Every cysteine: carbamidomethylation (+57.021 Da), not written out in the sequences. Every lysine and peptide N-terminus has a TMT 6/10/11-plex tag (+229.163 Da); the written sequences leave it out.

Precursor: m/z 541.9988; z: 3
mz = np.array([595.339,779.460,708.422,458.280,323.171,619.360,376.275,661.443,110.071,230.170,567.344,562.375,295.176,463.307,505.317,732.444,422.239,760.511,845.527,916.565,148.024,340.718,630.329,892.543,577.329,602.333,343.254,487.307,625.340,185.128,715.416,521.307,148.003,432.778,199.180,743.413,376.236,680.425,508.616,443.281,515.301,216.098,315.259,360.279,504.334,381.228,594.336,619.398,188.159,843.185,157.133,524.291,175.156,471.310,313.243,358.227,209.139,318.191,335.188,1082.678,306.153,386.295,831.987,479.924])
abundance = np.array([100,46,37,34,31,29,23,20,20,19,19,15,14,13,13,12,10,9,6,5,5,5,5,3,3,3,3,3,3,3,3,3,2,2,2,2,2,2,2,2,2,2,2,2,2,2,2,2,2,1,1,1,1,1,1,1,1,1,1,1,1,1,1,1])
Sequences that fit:
  IDHLALLNEK, probability 99%
Chemical formula: C68[13C]8H128N16[15N]2O20 | Theoretical neutral mass: 1622.9761 Da | Error: -1.0 ppm | Matched intensity: 69% | Cleavages seen: 9 of 9 | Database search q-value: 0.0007 | Protein: Nuclear mitotic apparatus protein 1 (Numa1, E9Q7G0) | Taxon: Mus musculus | Observed mass: 1622.975 Da
Peaks accounted for: immonium H at 110.071, int(LA-CO) at 157.133, int(LA) at 185.128, intact tag at 230.170, a1+ at 315.259, b1+ at 343.254, y1+ at 376.275, b5-H2O++ at 381.228, b2+ at 458.280, y2-H2O+ at 487.307, y2+ at 505.317, a3+ at 567.344, b3-H2O+ at 577.329, b3+ at 595.339, y3-NH3+ at 602.333, y3+ at 619.360, a4+ at 680.425, b4+ at 708.422, y4-NH3+ at 715.416, y4+ at 732.444, b5+ at 779.460, y5+ at 845.527, b6+ at 892.543, y6+ at 916.565

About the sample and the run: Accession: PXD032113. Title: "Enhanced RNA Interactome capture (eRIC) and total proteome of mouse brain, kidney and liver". Species: Mus musculus. Organ cryosections UV-crosslinked (254 nm) or not, lysed, poly(A) RNPs captured on LNA2.T beads and RNase-eluted; SP3 digestion, TMT10plex labelling, high-pH fractionation; nano-LC C18 on Orbitrap Fusion Lumos, positive DDA. Sample details: strain: C57BL/6J; genotype: wild type. Digestion protease: trypsin. Data were collected on Orbitrap Fusion Lumos.